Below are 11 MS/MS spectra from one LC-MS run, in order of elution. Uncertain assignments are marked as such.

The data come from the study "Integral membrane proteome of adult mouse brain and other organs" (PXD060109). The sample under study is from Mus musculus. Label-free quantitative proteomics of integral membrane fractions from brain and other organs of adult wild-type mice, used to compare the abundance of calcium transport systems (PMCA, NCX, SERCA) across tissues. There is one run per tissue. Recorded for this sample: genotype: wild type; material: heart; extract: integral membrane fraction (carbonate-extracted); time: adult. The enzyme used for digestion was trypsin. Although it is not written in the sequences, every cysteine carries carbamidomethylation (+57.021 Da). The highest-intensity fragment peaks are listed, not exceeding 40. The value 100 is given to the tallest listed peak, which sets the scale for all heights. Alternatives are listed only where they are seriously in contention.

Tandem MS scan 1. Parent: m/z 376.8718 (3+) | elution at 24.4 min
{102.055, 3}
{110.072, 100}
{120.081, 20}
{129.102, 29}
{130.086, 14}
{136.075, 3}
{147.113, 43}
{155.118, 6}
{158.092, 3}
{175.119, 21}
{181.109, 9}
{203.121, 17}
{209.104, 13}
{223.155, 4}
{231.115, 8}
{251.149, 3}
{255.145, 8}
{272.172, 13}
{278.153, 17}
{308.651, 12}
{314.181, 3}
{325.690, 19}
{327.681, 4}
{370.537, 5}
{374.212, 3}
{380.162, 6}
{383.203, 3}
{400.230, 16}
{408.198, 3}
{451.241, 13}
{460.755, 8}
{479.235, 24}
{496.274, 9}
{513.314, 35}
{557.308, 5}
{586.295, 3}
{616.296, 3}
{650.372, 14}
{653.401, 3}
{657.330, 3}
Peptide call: HAGGGVHIQPR
Assignment confidence: 99%
Interpreted peaks: Imm-H 110.072 | y1-NH3 158.092 | y1 175.119 | a2 181.109 | b2 209.104 | int HI-CO 223.155 | b6-H2O++ 231.115 | int HI 251.149 | y2-NH3 255.145 | y2 272.172 | b7++ 308.651 | y5++ 325.690 | y3-NH3 383.203 | y3 400.230 | a6 451.241 | y9++ 460.755 | b6 479.235 | y10++ 496.274 | y4 513.314 | b7 616.296 | y5 650.372

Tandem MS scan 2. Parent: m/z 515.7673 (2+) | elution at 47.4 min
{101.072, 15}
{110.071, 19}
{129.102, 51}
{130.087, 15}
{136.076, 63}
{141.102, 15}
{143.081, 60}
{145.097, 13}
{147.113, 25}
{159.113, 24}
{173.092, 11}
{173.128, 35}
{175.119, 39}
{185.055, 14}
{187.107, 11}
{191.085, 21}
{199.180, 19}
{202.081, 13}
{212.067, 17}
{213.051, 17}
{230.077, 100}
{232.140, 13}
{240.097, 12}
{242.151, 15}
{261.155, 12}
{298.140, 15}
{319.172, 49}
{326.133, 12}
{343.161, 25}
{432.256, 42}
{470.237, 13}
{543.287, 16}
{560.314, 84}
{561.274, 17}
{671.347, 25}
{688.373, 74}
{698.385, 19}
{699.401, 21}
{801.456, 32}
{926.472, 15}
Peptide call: DNLQQISGR
Assignment confidence: 99%
Interpreted peaks: Imm-Q 101.072 | y1 175.119 | a2 202.081 | b2-H2O 212.067 | b2-NH3 213.051 | b2 230.077 | y2 232.140 | int LQ 242.151 | y3 319.172 | b3-NH3 326.133 | b3 343.161 | y4 432.256 | y5-NH3 543.287 | y5 560.314 | y6-NH3 671.347 | y6 688.373 | y7 801.456

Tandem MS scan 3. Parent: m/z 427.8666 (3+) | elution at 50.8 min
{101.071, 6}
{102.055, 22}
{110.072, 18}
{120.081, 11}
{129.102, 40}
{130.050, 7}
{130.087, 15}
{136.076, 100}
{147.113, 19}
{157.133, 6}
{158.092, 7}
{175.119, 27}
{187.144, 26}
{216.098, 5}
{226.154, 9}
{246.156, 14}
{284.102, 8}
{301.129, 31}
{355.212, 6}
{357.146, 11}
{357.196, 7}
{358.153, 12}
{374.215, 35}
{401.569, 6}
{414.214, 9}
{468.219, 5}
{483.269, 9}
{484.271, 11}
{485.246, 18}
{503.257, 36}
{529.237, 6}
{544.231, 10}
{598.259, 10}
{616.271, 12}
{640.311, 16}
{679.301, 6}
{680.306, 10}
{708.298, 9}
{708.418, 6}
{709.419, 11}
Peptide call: YHLDSYEQAR
Assignment confidence: 99%
Interpreted peaks: Imm-Q 101.071 | Imm-E 102.055 | Imm-H 110.072 | Imm-Y 136.076 | y1-NH3 158.092 | y1 175.119 | y2 246.156 | b2 301.129 | y3 374.215 | b3 414.214 | y4-H2O 485.246 | y4 503.257 | b4 529.237 | b5-H2O 598.259 | b5 616.271

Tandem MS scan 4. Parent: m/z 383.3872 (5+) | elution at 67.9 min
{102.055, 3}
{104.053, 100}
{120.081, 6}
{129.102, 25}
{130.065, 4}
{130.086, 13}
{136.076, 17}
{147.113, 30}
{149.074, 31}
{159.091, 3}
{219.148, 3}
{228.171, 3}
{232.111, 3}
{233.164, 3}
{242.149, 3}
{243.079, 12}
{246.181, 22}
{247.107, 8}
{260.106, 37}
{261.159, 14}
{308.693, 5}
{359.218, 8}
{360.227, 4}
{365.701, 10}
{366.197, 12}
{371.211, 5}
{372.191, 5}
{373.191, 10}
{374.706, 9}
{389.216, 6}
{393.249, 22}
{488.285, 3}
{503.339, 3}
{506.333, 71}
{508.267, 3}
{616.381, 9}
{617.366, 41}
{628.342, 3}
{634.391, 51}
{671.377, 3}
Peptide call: EYSKEGWEYLKEHSK
Assignment confidence: 60%
Alternatives: anything else (40%)
Interpreted peaks: a1 102.055 | y1-H2O 129.102 | y1-NH3 130.086 | Imm-Y 136.076 | y1 147.113 | Imm-W 159.091 | y3 371.211 | y8-H2O++ 508.267 | y5 628.342

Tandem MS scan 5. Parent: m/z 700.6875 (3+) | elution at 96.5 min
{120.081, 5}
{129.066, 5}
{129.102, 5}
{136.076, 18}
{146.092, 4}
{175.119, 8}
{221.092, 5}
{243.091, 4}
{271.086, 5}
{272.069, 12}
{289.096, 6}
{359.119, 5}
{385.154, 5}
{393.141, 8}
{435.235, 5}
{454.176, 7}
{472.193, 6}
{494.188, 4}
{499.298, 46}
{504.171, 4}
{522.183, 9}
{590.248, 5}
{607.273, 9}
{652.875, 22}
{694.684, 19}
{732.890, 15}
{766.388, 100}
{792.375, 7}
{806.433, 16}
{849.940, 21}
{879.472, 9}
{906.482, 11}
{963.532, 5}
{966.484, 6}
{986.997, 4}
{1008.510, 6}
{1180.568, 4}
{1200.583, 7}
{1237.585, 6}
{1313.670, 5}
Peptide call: QCLSFCPAGVPIRDPNIR
Assignment confidence: 90%
Interpreted peaks: Imm-F 120.081 | int AG 129.066 | y1 175.119 | b2-H2O 271.086 | b2-NH3 272.069 | b2 289.096 | b3-NH3 385.154 | y4 499.298 | y12++ 652.875 | precursor-H2O+++ 694.684 | y13++ 732.890 | b14-H2O++ 792.375 | y15++ 849.940 | y16++ 906.482 | y8-NH3 963.532

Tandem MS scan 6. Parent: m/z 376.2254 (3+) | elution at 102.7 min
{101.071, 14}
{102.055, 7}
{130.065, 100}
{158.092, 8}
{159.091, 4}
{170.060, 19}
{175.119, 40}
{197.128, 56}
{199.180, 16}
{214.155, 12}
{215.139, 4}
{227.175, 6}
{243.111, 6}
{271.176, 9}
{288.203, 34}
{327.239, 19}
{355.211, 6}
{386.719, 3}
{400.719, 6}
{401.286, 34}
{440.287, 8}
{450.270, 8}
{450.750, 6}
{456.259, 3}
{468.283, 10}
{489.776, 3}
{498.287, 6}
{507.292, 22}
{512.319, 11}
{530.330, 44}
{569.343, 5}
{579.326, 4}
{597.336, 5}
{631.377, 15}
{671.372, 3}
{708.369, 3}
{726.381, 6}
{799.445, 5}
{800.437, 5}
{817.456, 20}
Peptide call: IEIQNQLLR
Assignment confidence: 80%
Alternatives: IIEQNQLLR (10%); LQLENQLLR (5%)
Interpreted peaks (top candidate): Imm-Q 101.071 | Imm-E 102.055 | y1-NH3 158.092 | y1 175.119 | a2 215.139 | y2-NH3 271.176 | y2 288.203 | y3 401.286 | y8-H2O++ 498.287 | y8++ 507.292 | y4-NH3 512.319 | b6-H2O 708.369 | b6 726.381

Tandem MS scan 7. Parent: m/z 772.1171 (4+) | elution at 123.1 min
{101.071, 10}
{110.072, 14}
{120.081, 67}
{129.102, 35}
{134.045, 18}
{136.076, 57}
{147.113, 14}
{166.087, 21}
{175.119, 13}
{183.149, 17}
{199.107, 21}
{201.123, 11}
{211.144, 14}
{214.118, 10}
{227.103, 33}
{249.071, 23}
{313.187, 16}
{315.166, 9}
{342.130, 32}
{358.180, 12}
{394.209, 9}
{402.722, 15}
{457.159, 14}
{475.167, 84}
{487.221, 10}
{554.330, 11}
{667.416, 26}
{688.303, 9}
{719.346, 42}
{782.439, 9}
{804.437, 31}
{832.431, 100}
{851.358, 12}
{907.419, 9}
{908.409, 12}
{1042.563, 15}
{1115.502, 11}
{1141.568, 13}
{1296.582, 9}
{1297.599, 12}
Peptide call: YREVNGLPIM(ox)ESNYFDPSKIQLPEDD
Assignment confidence: 90%
Interpreted peaks: Imm-Q 101.071 | Imm-F 120.081 | y1 134.045 | Imm-Y 136.076 | int LP-CO 183.149 | int PE-CO 199.107 | int LP 211.144 | int VN 214.118 | int PE 227.103 | y2 249.071 | int PSK 313.187 | int PED 342.130 | int PIM(ox) 358.180 | y4-H2O 457.159 | y4 475.167 | int PIM(ox)E 487.221 | int PSKIQ 554.330 | int PSKIQL 667.416 | b6 719.346 | a7 804.437 | b7 832.431 | b9 1042.563 | y10 1141.568

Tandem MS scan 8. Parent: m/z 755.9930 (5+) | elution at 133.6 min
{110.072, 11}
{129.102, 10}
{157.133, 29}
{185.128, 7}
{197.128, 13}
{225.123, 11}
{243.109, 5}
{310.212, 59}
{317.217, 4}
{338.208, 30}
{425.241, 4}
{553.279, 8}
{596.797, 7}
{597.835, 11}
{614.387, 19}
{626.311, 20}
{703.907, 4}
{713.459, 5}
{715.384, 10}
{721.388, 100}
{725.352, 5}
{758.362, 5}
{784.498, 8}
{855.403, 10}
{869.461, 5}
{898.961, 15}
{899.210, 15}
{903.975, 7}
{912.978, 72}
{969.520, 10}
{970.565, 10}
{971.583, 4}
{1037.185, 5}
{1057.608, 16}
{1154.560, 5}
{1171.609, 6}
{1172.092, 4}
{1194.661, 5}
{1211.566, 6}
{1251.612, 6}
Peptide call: AIGNALKSWNETFHARLASLSEKPPAIDWAYYR
Assignment confidence: 60%
Alternatives: anything else (40%)
Interpreted peaks: Imm-H 110.072 | a2 157.133 | b2 185.128 | y10++ 626.311 | y5 758.362 | b16++ 898.961 | y9 1154.560 | y10 1251.612

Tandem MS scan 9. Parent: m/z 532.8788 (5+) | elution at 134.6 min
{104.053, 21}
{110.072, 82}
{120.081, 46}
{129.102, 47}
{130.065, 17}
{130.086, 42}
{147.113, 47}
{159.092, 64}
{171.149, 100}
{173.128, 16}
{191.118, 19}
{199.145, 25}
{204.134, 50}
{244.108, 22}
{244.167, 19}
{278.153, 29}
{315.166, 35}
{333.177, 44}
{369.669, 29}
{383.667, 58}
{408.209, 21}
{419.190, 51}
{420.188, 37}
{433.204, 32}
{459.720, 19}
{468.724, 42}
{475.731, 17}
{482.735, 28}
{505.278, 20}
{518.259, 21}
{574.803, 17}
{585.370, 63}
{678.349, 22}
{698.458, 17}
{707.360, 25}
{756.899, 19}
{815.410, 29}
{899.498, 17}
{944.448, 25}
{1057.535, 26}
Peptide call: VVAFHESGHALVGWLLEHTEAVMK
Assignment confidence: 90%
Interpreted peaks: Imm-M 104.053 | Imm-H 110.072 | Imm-F 120.081 | y1-H2O 129.102 | y1-NH3 130.086 | y1 147.113 | Imm-W 159.092 | a2 171.149 | b2 199.145 | int GW 244.108 | y2 278.153 | b6-H2O++ 333.177 | y7++ 408.209 | b9++ 482.735 | b10++ 518.259 | b11++ 574.803 | y6 678.349 | y12++ 707.360 | y13++ 756.899 | y7 815.410 | y8 944.448 | y9 1057.535

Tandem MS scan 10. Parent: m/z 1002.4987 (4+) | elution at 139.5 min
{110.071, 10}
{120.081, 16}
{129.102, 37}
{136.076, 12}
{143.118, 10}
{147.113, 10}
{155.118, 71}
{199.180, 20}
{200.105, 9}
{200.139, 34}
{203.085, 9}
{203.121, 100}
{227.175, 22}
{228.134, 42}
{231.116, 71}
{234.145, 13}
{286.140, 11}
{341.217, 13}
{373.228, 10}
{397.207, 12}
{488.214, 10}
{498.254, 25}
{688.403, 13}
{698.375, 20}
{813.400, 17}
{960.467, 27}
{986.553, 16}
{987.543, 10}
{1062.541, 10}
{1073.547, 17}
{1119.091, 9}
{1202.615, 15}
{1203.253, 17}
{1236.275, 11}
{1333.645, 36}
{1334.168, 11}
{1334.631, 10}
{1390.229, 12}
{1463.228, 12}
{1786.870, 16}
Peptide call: VMAVDALASSHPLSSPADEIKTPDQIMELFDSITYSK
Assignment confidence: 90%
Interpreted peaks: Imm-H 110.071 | Imm-F 120.081 | y1-H2O 129.102 | Imm-Y 136.076 | y1 147.113 | int MA 203.085 | a2 203.121 | b2 231.116 | y2 234.145 | int AVD 286.140 | y3 397.207 | y4 498.254 | y6 698.375 | y7 813.400 | y8 960.467 | y9 1073.547 | y10 1202.615 | y11 1333.645 | y26++ 1463.228 | y15 1786.870

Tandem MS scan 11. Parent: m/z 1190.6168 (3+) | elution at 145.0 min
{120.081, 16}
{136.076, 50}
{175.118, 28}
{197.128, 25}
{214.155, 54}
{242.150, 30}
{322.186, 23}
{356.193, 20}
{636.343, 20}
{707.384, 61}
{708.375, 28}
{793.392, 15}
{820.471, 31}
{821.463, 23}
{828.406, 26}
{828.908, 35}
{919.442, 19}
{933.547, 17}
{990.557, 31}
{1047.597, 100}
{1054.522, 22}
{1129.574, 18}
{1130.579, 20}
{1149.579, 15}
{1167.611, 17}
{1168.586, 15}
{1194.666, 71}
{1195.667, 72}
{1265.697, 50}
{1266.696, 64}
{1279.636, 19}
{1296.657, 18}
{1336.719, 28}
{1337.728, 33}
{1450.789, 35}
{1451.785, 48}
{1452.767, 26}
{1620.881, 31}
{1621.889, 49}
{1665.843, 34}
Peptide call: QLPESDRNLLEYGSAYIGLNAAFGGLIANSLFR
Assignment confidence: 90%
Interpreted peaks: Imm-F 120.081 | Imm-Y 136.076 | y1 175.118 | a2 214.155 | b2 242.150 | y2 322.186 | int GLNA 356.193 | y5 636.343 | y6 707.384 | b14-NH3++ 793.392 | y7 820.471 | b15-H2O++ 828.406 | b15-NH3++ 828.908 | y8 933.547 | y9 990.557 | y10 1047.597 | y22-NH3++ 1129.574 | b10-NH3 1149.579 | y11 1194.666 | y11 M+1 1195.667 | y12 1265.697 | y12 M+1 1266.696 | y13 1336.719 | y13 M+1 1337.728 | y14 1450.789 | y14 M+1 1451.785 | y16 1620.881 | y16 M+1 1621.889